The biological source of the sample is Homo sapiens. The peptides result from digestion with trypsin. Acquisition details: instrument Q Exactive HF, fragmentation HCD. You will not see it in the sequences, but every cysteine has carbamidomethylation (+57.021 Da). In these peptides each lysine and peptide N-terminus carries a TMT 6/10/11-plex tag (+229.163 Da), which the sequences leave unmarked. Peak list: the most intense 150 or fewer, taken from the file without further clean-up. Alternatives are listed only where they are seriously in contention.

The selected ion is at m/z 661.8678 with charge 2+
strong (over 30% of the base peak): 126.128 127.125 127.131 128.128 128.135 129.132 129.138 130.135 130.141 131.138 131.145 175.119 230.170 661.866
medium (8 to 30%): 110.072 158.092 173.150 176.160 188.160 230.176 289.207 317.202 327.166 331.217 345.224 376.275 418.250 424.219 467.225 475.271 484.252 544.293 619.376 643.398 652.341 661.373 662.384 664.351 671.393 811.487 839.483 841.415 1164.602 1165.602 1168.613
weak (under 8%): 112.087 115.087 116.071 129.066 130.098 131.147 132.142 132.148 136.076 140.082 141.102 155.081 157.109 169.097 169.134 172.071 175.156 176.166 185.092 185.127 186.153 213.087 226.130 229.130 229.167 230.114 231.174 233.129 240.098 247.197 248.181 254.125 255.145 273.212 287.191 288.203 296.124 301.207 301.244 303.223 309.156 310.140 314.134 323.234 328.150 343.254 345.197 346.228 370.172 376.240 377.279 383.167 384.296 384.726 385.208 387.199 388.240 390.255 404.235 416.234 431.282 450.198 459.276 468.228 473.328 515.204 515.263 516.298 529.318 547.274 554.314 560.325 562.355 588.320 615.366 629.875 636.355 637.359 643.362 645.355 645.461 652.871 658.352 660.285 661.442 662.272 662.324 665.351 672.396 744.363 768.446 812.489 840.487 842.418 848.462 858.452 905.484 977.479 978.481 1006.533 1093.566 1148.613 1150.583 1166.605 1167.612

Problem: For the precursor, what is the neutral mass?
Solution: With 1.00728 as the proton mass, (m/z − 1.00728) × 2 = 1321.721 Da.

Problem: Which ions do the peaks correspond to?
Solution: y1 = 175.119 | y3 = 387.199 | y4 = 484.252 | y6 = 652.341 | y8 = 848.462 | y9 = 905.484 | y10 = 1006.533 | b1 = 317.202 | b2 = 418.250 | b3 = 475.271 | b5 = 671.393 | b6 = 768.446 | b7 = 839.483 | b10 = 1148.613 | y1-18 = 157.109 | y1-17 = 158.092 | y3-17 = 370.172 | y4-17 = 467.225 | b4-18 = 554.314 | a1 = 289.207 | a2 = 390.255 | a5 = 643.398 | a7 = 811.487 | p^2+ = 661.866 | PPD internal = 310.140 | Imm-R-17 = 112.087 | intact tag = 230.170 | reporter ion = 126.128 | reporter ion = 127.125 | reporter ion = 127.131 | reporter ion = 128.128 | reporter ion = 128.135 | reporter ion = 129.132 | reporter ion = 129.138 | reporter ion = 130.135 | reporter ion = 130.141 | reporter ion = 131.138 | reporter ion = 131.145 | reporter ion = 131.147 | reporter ion 13C = 132.142 | reporter ion 13C = 132.148 | intact tag 13C = 231.174 | y4-17 13C = 468.228 | b5 13C = 672.396 | a7 13C = 812.489 | b7 13C = 840.487

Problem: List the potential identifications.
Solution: STGPVPAPPDR, 0.99

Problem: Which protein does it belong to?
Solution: DENN domain-containing protein 1A (DENND1A, Q8TEH3), residues 554 to 564.

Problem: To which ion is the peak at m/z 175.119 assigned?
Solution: m/z 175.119: y1, the last residue (R), charge 1+.

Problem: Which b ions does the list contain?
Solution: b1, b2, b3, b5, b6, b7 and b10.